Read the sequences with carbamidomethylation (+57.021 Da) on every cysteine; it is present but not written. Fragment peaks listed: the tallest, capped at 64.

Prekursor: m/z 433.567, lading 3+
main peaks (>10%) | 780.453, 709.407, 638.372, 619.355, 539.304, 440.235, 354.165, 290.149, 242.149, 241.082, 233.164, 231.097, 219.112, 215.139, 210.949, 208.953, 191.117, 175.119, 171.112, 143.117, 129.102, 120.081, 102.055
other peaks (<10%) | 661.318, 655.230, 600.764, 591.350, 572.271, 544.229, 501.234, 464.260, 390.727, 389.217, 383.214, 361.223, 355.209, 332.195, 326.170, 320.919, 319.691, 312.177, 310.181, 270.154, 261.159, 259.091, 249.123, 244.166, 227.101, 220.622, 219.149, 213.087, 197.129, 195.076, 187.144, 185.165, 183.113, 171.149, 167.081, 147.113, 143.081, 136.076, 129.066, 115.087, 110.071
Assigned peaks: a1 102.055, immonium H 110.071, internal-AA-CO 115.087, immonium F 120.081, internal-GA 129.066, internal-AA 143.081, internal-AV-CO 143.117, internal-AV 171.112, y1 175.119, internal-FA-CO 191.117, internal-FA 219.112, y4^2 220.622, a2 231.097, internal-LF-CO 233.164, b2-H2O 241.082, internal-AAV 242.149, b2 259.091, internal-LF 261.159, y5^2 270.154, internal-FAA 290.149, y2 312.177, y6^2 319.691, internal-LFA 332.195, b3-H2O 354.165, y7^2 355.209, y3 383.214, internal-FAAV 389.217, y8^2 390.727, y4 440.235, y9^2 464.260, b4-H2O 501.234, y5 539.304, b5-H2O 572.271, y6 638.372, b6 661.318, y7 709.407, y8 780.453
Peptide call: EELFAAVVGAHR
Conf.: very strong
Modifications: none | Chemical formula: C58H91N17O17 | Monoisotopic mass: 1297.6779 Da | Share of listed intensity explained: 75% | Observed mass: 1297.679 Da

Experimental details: Digestion of the proteins employed trypsin. Fragmentation was carried out by HCD, with Orbitrap Exploris 480 as the instrument.